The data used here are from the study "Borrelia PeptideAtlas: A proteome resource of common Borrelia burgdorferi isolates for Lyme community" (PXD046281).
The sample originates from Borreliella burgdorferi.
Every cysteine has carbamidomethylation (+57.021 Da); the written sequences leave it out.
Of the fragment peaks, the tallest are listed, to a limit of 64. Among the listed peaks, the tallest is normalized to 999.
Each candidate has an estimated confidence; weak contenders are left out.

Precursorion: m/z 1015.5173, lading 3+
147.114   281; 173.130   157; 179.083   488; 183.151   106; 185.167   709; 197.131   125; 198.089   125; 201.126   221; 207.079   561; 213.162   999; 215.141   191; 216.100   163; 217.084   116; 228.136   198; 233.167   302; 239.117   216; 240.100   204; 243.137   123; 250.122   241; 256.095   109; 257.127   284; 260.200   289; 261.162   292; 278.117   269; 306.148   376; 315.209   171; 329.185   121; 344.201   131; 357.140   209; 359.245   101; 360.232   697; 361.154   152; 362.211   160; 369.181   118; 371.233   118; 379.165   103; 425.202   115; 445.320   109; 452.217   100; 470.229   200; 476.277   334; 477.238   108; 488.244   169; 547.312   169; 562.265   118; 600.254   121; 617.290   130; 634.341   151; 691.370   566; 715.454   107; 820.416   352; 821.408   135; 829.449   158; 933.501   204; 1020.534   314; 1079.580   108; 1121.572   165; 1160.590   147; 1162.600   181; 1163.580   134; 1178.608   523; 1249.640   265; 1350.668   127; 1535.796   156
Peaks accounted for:
ion	m/z
y1	147.114
y2	260.200
y4	476.277
y5	547.312
y6	634.341
y7	691.370
y8	820.416
y9	933.501
y10	1020.534
y11	1121.572
y12	1178.608
y13	1249.640
b2	213.162
b3	360.232
y3-H2O	371.233
y12-H2O	1160.590
b8-H2O	829.449
a2	185.167
internal-TV-CO	173.130
internal-LT-H2O	197.131
internal-GSA-H2O	198.089
internal-TV	201.126
internal-LT	215.141
internal-GSA	216.100
internal-TD	217.084
internal-VQ	228.136
internal-FL-CO	233.167
internal-LE	243.137
internal-QQ	257.127
internal-FL	261.162
internal-TVQ	329.185
internal-FLT-H2O	344.201
internal-FLT	362.211
internal-FLTD	477.238
y8 iso1	821.408
Possible sequences:
1. LVFLTDGTITVQQYN[+0.9840]TAGTSLEGSASEIK - long shot
2. LVFLTDGTITVQQYNTAGTSLEGSASEIK isolated at M+1 - long shot
3. LVFLTDGTITVQ[+0.9840]QYNTAGTSLEGSASEIK - long shot
4. LVFLTDGTITVQQ[+0.9840]YNTAGTSLEGSASEIK - long shot
Precursor neutral mass: 3043.530 Da